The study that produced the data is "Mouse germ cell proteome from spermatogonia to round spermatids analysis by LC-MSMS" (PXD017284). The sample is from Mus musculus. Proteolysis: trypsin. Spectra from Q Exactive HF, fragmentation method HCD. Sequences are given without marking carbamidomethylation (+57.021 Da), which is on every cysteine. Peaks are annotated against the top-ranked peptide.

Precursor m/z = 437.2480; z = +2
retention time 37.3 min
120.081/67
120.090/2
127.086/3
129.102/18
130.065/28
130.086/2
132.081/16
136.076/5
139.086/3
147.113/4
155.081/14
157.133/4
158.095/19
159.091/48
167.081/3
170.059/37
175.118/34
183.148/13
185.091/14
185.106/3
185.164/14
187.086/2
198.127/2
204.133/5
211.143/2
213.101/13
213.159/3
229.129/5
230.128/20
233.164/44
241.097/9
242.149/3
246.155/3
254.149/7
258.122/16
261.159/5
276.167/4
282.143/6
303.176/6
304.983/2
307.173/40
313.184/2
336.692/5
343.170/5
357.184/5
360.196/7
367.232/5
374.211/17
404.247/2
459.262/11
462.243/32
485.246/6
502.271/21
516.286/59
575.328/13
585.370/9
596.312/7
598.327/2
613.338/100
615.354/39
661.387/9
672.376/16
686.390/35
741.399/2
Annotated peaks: {"immonium F": 120.081, "PG-CO internal": 127.086, "PG internal": 155.081, "y1": 175.118, "y2-NH3": 229.129, "a2": 233.164, "y2": 246.155, "PGV internal": 254.149, "b2": 261.159, "y6(2+)": 307.173, "y3-NH3": 343.170, "y3": 360.196, "y4": 459.262, "y5": 516.286, "y6-NH3": 596.312, "y6": 613.338}
Best candidate: IFPGVNAR 0.99
Chemical formula: C40H64N12O10
Precursor error: -6.2 ppm
Bond coverage: 6 of 7
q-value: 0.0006
Precursor neutral mass: 872.481 Da
Order not fixed by the main ion series: I1-F2